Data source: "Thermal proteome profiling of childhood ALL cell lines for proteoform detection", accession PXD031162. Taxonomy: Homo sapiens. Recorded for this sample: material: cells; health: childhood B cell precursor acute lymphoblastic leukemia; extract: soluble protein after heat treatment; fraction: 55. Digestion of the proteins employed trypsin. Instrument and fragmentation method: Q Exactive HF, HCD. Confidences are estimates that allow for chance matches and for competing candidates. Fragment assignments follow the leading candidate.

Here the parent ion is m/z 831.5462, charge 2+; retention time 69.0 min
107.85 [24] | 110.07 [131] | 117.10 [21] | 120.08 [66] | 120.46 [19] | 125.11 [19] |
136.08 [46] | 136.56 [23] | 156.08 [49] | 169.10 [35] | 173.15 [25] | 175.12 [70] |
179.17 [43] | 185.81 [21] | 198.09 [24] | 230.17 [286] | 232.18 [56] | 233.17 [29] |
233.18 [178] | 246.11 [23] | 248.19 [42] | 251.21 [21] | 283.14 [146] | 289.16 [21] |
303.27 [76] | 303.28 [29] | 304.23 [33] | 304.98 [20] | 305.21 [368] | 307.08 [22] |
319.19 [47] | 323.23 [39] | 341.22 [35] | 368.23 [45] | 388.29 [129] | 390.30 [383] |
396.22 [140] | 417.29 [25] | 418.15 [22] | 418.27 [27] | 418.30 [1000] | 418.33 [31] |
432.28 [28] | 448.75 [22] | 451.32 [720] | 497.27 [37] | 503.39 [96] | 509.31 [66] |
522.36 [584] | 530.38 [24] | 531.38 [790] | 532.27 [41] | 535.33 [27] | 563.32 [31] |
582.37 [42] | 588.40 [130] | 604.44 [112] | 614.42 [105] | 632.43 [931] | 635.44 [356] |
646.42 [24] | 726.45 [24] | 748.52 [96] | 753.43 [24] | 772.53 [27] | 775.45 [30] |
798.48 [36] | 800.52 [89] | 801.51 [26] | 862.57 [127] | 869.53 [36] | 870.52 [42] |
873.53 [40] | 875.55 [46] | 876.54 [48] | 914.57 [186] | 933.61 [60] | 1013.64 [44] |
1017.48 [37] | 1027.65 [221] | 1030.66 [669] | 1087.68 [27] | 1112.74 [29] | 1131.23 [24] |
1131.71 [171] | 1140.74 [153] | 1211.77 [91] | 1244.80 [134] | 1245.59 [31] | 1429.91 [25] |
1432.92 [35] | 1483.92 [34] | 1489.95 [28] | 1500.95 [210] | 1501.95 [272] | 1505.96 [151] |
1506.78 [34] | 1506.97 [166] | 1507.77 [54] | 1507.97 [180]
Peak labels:
451.32,y1
522.36,y2
635.44,y3
748.52,y4
862.57,y5
933.61,y6
1030.66,y7
1131.71,y8
1244.80,y9
418.30,b1
531.38,b2
632.43,b3
800.52,b5
914.57,b6
1027.65,b7
1140.74,b8
1211.77,b9
1013.64,y7-NH3
614.42,b3-H2O
390.30,a1
503.39,a2
604.44,a3
772.53,a5
1112.74,a8
169.10,internal PA
283.14,internal PAN
341.22,internal NLL
396.22,internal PANL
509.31,internal PANLL
305.21,cleaved tag
Assignment: [TMTpro]-LLTPANLLAK[TMTpro] (confident)
Mods: a TMTpro tag on the N-terminus and a TMTpro tag on K10; Molecular formula: C65[13C]14H138N14[15N]4O19; Calculated monoisotopic mass: 1661.0737 Da; Matched intensity: 67%; Peptide ends: one end was not made by the enzyme; Residues the ladder does not order: none